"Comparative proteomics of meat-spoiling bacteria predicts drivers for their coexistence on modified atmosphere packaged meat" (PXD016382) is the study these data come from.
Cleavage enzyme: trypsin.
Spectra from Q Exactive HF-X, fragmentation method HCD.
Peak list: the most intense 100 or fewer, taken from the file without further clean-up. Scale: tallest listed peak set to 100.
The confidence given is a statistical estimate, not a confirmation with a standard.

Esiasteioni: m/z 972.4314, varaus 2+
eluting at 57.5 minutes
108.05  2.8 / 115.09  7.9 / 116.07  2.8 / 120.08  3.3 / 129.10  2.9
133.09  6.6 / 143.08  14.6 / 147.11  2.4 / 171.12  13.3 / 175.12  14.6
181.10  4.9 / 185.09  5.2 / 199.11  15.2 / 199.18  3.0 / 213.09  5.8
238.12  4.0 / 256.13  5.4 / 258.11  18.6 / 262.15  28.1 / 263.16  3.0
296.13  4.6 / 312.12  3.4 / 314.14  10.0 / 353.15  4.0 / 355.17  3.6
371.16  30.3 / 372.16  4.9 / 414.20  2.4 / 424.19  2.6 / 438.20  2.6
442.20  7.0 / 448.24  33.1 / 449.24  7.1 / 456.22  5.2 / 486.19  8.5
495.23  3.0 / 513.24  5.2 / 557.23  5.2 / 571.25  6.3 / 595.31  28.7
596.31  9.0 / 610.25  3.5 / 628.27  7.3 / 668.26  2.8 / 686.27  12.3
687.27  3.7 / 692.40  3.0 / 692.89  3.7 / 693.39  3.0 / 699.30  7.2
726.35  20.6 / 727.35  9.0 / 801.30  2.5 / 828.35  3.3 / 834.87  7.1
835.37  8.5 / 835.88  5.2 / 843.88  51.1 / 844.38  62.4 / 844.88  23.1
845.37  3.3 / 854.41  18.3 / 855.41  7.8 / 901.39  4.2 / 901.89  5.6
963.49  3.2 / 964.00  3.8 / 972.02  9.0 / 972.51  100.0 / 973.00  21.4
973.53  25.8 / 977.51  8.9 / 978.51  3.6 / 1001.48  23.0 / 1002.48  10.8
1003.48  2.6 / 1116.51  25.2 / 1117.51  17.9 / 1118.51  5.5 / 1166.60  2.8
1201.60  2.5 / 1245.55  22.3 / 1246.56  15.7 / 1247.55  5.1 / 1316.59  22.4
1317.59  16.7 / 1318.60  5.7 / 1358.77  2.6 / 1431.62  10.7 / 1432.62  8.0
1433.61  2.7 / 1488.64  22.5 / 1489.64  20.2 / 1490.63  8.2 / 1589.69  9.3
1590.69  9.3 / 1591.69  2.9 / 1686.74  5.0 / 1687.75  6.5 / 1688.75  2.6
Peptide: AADPTGDAEDFQMFWSR
Reliability: confident
Modified residues: none | Formula: C85H118N22O29S | Monoisotopic mass: 1942.8156 Da | Cleavages seen: 15 of 16 | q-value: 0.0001 | Order taken from the database: none
Fragment assignments: a(2) (115.09), immonium F (120.08), b(2) (143.08), internal PT-CO (171.12), y(1) (175.12), internal PT-H2O (181.10), internal DP-CO (185.09), internal PT (199.11), internal DP (213.09), internal PTG-H2O (238.12), internal PTG (256.13), b(3) (258.11), y(2) (262.15), y(2) iso1 (263.16), internal DPT-H2O (296.13), internal DPT (314.14), b(4) (355.17), internal DPTG (371.16), internal DPTG iso1 (372.16), b(5)-H2O (438.20), internal PTGDA (442.20), y(3) (448.24), y(3) iso1 (449.24), b(5) (456.22), b(6)-H2O (495.23), b(6) (513.24), internal PTGDAE (571.25), y(4) (595.31), y(4) iso1 (596.31), b(7)-H2O (610.25), b(7) (628.27), b(8) (699.30), y(5) (726.35), y(5) iso1 (727.35), b(9) (828.35), y(14)-H2O++ (834.87), y(14)-NH3++ (835.37), y(14)-NH3++ iso1 (835.88), y(14)++ (843.88), y(14)++ iso1 (844.38), y(14)++ iso2 (844.88), y(14)++ iso3 (845.37), y(6) (854.41), y(6) iso1 (855.41), y(15)++ (901.39), y(15)++ iso1 (901.89), y(7) (1001.48), y(7) iso1 (1002.48), y(7) iso2 (1003.48), y(8) (1116.51), y(8) iso1 (1117.51), y(8) iso2 (1118.51), y(9) (1245.55), y(9) iso1 (1246.56), y(10) (1316.59), y(10) iso1 (1317.59), y(10) iso2 (1318.60), y(11) (1431.62), y(11) iso1 (1432.62), y(11) iso2 (1433.61), y(12) (1488.64), y(12) iso1 (1489.64), y(13) (1589.69), y(13) iso1 (1590.69), y(13) iso2 (1591.69), y(14) (1686.74), y(14) iso1 (1687.75), y(14) iso2 (1688.75)